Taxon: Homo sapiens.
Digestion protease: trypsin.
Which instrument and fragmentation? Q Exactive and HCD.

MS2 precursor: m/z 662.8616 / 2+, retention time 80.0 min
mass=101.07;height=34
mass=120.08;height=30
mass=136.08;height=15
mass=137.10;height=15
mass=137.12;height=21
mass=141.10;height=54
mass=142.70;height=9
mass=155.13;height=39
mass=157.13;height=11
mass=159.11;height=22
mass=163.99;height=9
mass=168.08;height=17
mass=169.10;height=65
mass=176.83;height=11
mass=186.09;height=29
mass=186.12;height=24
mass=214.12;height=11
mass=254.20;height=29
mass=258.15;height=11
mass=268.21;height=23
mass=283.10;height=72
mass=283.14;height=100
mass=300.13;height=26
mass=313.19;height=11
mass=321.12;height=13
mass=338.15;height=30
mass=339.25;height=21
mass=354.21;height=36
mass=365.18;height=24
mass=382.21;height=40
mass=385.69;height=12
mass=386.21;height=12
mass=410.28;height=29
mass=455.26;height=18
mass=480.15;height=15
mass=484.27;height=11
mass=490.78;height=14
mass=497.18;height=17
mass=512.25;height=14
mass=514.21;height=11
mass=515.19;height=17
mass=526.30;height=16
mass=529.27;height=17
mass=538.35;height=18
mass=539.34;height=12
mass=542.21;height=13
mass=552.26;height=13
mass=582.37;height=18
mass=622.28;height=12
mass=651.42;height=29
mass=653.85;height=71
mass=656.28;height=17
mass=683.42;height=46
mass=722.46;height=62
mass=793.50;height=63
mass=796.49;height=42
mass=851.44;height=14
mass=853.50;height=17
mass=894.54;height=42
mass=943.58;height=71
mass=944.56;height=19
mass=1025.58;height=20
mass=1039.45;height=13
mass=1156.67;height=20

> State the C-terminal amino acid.
K, lysine.

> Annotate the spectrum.
  155.13 y1 +K(+8.01)
  268.21 y2 +L
  339.25 y3 +A
  410.28 y4 +A
  538.35 y5 +Q
  651.42 y6 +L
  722.46 y7 +A
  793.50 y8 +A
  894.54 y9 +T
  186.09 b2 +QG
  300.13 b3 +N
  137.12 y1-18
  168.08 b2-18
  283.10 b3-17
  514.21 b5-18
  515.19 b5-17
  656.28 b7-18
  101.07 a1
  653.85 precursor-18^2
  313.19 int(ALQ)

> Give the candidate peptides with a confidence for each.
* QGNMTAALQAALK(+8.01) | near certain, 99%

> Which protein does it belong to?
Actin-related protein 2/3 complex subunit 5 (ARPC5, O15511), residues 48 to 60.

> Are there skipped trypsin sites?
No missed cleavages.

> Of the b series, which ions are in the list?
b2 and b3.